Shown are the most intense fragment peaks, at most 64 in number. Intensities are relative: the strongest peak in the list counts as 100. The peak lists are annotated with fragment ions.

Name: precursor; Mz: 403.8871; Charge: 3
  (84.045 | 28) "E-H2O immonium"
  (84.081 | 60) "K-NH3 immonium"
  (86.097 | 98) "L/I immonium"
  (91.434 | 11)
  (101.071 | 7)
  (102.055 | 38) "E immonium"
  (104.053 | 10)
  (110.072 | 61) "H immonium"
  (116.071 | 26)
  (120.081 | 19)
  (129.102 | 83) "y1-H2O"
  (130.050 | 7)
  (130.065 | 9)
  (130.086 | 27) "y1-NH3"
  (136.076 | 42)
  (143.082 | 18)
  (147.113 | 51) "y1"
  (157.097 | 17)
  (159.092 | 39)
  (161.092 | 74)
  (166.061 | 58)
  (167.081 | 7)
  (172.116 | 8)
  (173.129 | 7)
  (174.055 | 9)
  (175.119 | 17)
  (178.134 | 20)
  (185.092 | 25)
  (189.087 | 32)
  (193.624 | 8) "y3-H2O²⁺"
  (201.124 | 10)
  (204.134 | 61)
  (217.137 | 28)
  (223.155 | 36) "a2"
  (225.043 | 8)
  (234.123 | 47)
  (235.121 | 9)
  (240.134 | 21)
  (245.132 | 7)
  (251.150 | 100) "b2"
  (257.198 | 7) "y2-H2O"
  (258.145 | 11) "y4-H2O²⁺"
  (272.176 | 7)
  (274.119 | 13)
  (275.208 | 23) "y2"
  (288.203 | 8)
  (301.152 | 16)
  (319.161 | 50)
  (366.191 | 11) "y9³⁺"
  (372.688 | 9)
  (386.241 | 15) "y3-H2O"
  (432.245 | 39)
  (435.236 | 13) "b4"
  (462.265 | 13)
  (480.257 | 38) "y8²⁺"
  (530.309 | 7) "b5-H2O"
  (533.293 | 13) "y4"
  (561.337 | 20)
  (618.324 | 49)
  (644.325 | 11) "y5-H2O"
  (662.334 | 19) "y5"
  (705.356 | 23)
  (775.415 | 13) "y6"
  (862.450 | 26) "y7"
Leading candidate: LHPSLEEEKK, very high
Modifications: none | Elemental formula: C53H88N14O18 | Monoisotopic mass: 1208.6401 Da | Matched intensity: 47% | Backbone bonds with an ion: 8 of 9 | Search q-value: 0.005 | Neutral mass: 1208.639 Da | Order not shown by the fragments: none

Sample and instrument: This sample is of Mus musculus origin. Proximity labelling study identifying proteins near mitofusin 2: biotinylated proteins from mouse B16F10 melanoma cells stably expressing TurboID-MFN2 were enriched on streptavidin beads and analysed by proteomics. Recorded for this sample: strain: B16F10; material: cells; genotype: stable expression of TurboID-MFN2; extract: streptavidin pull-down of biotinylated proteins. Protease: trypsin. Fragment spectra were generated by HCD and measured on Q Exactive.